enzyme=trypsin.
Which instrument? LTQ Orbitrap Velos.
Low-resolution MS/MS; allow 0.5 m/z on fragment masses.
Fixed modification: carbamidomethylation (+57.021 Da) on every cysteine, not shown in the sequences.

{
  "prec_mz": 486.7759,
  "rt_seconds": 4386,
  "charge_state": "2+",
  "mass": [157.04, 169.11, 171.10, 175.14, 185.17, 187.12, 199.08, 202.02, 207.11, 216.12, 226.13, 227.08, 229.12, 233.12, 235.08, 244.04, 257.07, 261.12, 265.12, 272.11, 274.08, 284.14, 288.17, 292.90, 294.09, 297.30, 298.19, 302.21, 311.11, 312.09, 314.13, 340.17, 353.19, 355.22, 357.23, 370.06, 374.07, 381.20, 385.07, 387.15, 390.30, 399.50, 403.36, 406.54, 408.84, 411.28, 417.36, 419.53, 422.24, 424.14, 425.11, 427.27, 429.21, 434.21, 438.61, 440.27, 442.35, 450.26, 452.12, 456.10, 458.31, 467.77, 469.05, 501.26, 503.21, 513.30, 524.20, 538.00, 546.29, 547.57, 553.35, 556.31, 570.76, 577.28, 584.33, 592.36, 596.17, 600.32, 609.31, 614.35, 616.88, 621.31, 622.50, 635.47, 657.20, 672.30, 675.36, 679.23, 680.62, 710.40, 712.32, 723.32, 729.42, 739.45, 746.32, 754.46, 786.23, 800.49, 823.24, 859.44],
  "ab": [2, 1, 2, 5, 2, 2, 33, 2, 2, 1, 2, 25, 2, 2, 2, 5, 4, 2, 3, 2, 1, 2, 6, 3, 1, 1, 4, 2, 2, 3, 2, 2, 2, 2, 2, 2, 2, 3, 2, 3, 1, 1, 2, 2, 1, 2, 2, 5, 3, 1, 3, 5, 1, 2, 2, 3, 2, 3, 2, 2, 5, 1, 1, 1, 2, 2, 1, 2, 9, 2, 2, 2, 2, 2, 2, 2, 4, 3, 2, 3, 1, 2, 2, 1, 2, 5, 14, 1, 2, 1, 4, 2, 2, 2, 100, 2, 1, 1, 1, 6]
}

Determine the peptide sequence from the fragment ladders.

The precursor, m/z 486.7759 with charge state 2+, has neutral mass 971.537 Da.

y series, C-terminal end first, starting from the mass of water plus a proton (19.018):
y1 175.14: +156.12 = R
y2 288.17: +113.03 = L/I
y4 546.29: +258.12 = possibly E + E
y5 675.36: +129.07 = E
y6 746.32: +70.96 = A
y7 859.44: +113.12 = L/I
From the last y ion to the intact peptide (MH+): 113.10 = L/I

b-ion series, N-terminus onward, starting at 1.007 (a proton):
b2 227.08: +226.07 = possibly E + P, or L/I + L/I (order not shown)
b3 298.19: +71.11 = A
b4 427.27: +129.08 = E

Together the steps give LLAE[gap 258.12]LR, with each open stretch written as its mass. L stands for leucine or isoleucine, which have the same mass.

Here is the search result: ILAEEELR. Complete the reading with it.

EE weighs 258.085, for the gap of 258.12.
Calculated mass 971.529 Da; observed 971.537 Da.

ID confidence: secure
What each peak is:
- y1, 175.14
- a2, 199.08
- b2, 227.08
- y2, 288.17
- b3, 298.19
- b4, 427.27
- y4, 546.29
- y5, 675.36
- y6-NH3, 729.42
- y6, 746.32
- y7, 859.44